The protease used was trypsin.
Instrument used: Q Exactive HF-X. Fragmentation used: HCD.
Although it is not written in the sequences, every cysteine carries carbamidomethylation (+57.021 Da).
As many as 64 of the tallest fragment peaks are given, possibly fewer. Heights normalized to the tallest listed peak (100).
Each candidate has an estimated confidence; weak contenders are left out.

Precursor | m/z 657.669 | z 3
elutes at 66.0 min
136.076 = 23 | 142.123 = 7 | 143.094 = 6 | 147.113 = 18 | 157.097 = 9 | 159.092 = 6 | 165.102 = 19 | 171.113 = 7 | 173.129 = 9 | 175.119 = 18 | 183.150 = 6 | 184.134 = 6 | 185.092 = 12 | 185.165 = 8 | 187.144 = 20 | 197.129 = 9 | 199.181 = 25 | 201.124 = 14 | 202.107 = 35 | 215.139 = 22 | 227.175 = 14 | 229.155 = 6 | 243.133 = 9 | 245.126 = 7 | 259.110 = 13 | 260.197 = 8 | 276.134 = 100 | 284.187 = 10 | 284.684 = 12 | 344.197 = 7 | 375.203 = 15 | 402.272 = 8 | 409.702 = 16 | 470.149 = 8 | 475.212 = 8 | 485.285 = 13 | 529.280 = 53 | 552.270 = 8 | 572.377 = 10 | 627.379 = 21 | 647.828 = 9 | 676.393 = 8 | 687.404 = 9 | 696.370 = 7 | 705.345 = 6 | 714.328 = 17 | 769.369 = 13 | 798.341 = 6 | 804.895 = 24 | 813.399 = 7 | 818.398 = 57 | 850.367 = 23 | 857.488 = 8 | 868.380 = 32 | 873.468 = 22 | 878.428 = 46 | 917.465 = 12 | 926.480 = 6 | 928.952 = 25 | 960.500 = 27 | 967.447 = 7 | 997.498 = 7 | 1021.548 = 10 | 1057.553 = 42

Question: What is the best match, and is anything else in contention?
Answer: {"ILEEGGDVTPSGEDGLAALK": "almost certain, 99%"}

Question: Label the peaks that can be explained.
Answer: y1 = 147.113, a2 = 199.181, b2 = 227.175, y2 = 260.197, y4 = 402.272, y11^2 = 529.280, y6 = 572.377, y7 = 687.404, b7 = 714.328, b8 = 813.399, y9 = 873.468, y10 = 960.500, y11 = 1057.553

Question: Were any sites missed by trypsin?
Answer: Missed sites: 0.